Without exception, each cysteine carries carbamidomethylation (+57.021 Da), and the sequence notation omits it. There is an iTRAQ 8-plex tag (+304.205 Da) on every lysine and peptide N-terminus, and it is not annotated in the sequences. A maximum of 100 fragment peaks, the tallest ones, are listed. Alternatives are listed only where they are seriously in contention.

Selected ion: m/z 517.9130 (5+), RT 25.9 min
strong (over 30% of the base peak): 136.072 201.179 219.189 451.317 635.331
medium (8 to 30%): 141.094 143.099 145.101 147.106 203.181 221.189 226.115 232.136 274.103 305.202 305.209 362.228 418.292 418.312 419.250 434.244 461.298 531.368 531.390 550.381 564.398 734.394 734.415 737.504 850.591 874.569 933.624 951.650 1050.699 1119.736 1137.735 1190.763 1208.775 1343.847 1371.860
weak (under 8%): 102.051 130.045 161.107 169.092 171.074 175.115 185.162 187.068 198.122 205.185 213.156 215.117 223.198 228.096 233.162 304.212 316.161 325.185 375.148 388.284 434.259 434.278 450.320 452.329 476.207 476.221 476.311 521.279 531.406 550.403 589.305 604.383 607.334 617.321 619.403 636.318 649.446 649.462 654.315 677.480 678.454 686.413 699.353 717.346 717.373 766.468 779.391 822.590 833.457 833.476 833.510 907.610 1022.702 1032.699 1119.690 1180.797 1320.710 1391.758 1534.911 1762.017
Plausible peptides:
#1 KLTVSAYYTSGEIIK 99%
Mods: only the fixed ones; Elemental formula: C98[13C]21H197N26[15N]3O33; Calculated mass: 2584.5244 Da; Explained intensity: 33%; Backbone bonds with an ion: 11 of 14; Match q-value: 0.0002; Protein match: Legume lectin domain-containing protein (Ahy_B09g098661, A0A444XRU7); Location: 212-226; Precursor neutral mass: 2584.529 Da; Order taken from the database: T9-E12
Assigned peaks:
SGE internal	274.103
intact tag	305.209
TSGE internal	375.148
y1	451.317
y2	564.398
y3	677.480
b7²⁺	686.413
b1	737.504
a2	822.590
b2	850.591
b3-H2O	933.624
b3	951.650
b4-H2O	1032.699
b4	1050.699
b5-H2O	1119.736
b5	1137.735
b6-H2O	1190.763
b6	1208.775
a7	1343.847
b7	1371.860
b8	1534.911
b11-H2O	1762.017

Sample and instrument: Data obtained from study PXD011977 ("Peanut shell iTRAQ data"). The specimen is from Arachis hypogaea. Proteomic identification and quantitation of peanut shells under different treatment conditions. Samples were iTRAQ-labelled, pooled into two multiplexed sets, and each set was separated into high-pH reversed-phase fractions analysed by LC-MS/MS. Proteins were proteolysed with trypsin. Acquisition was done on TripleTOF 5600.